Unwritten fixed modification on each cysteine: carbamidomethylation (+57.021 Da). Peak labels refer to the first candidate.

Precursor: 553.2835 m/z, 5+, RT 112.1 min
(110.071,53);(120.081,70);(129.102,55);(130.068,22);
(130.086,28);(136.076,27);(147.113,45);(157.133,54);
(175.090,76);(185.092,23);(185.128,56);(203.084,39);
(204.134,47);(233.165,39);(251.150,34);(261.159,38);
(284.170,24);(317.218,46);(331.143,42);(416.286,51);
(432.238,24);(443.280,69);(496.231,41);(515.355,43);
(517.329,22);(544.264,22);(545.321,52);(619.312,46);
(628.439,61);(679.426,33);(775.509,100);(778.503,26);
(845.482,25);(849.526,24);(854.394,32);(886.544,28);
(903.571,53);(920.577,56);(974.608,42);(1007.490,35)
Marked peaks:
ion	m/z
y1 +K	147.113
b4	432.238
b5 +L	545.321
y1-H2O	129.102
y1-NH3	130.086
immonium H	110.071
immonium F	120.081
Hits:
- FRGALPDDTEALQSLIDTHKEFMK - low, 60%
Measured neutral mass: 2761.381 Da

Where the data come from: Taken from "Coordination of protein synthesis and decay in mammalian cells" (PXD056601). Biological source: Mus musculus. Enzyme: trypsin. Instrument: Orbitrap Exploris 480 (fragmentation by HCD).